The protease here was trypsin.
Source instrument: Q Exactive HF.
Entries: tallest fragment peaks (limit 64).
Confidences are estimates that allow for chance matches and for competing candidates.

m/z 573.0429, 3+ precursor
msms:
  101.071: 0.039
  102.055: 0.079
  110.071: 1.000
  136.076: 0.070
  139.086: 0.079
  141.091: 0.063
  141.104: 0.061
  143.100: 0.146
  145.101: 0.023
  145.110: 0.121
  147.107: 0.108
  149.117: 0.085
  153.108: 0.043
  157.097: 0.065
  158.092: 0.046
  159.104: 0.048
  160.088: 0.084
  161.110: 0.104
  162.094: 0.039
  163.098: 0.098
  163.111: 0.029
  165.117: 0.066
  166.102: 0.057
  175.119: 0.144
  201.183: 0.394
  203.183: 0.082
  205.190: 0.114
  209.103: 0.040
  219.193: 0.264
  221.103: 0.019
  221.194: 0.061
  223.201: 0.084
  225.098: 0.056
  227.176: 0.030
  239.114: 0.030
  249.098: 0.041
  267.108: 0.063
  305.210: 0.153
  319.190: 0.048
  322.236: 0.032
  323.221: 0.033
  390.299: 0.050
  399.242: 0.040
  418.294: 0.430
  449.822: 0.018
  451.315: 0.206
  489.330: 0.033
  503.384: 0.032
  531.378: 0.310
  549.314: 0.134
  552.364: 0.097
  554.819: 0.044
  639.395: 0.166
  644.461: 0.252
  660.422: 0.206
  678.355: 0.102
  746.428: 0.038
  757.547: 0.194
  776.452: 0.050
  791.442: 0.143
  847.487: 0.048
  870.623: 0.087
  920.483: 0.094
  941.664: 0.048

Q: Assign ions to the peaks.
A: 451.315 -> y1 +K(itraq8); 552.364 -> y2 +T; 639.395 -> y3 +S; 776.452 -> y4 +H; 847.487 -> y5 +A; 418.294 -> b1 +(itraq8)-L; 531.378 -> b2 +L; 644.461 -> b3 +L; 757.547 -> b4 +L; 870.623 -> b5 +L; 941.664 -> b6 +A; 390.299 -> a1; 503.384 -> a2; 209.103 -> internal-AH; 225.098 -> internal-HS; 227.176 -> internal-LL; 110.071 -> imm. H; 305.210 -> cleaved tag

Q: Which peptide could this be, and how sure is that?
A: (itraq8)-LLLLLAHSTK(itraq8) - 99%

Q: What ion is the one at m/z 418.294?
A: The ion observed at m/z 418.294 is b1. It represents the first residue (L), charge 1+.

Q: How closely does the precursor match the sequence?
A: The calculated m/z equals 573.0447; accordingly, the error equals -3.2 ppm.